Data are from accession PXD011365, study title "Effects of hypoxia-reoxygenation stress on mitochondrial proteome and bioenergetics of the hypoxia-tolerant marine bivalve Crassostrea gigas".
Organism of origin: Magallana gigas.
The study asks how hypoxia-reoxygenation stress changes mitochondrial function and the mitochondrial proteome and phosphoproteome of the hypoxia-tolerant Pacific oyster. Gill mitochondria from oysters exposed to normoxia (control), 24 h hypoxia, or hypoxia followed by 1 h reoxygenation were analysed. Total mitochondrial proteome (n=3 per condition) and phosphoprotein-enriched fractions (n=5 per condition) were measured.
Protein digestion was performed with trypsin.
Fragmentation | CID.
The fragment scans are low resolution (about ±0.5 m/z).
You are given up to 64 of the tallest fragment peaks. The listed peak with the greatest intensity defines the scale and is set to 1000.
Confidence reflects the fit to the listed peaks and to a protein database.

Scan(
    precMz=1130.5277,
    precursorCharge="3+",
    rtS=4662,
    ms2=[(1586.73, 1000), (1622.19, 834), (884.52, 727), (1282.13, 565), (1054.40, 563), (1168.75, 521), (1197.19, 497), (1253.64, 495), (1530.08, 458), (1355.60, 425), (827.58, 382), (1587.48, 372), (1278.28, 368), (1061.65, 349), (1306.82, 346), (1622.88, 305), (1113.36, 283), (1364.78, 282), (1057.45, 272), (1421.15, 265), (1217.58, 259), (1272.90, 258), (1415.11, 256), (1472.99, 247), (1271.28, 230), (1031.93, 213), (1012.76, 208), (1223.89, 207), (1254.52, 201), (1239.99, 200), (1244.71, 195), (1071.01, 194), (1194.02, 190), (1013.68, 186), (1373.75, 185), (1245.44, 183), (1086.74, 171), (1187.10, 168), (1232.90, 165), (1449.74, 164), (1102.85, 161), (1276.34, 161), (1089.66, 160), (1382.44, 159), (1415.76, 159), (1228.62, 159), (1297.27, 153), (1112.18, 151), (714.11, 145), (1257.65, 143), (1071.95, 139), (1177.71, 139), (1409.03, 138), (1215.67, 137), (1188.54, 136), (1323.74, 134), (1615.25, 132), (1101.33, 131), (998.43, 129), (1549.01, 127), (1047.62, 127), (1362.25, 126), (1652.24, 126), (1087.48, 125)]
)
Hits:
1. MDM[+15.9949]AISALFDGDLSKAEDVFYGLGFMM[+15.9949]ALAK, probability 45%
2. M[+15.9949]DMAISALFDGDLSKAEDVFYGLGFMM[+15.9949]ALAK, probability 20%
3. MDM[+15.9949]AISALFDGDLSKAEDVFYGLGFM[+15.9949]MALAK, probability 15%
4. M[+15.9949]DMAISALFDGDLSKAEDVFYGLGFM[+15.9949]MALAK, probability 5%
Fragment ions for the first candidate:
mz,ion
1586.73,b29(2+)
1622.19,b30(2+)
884.52,y8
1282.13,b24(2+)
1054.40,y19(2+) or y10
1168.75,b21(2+) or b11
1197.19,b22(2+)
1253.64,b23(2+)
1530.08,b28(2+)
1355.60,b25(2+)
827.58,y7
1364.78,y12
1421.15,b26(2+)
1217.58,y11
1271.28,y23(2+)
1244.71,b23-H2O(2+)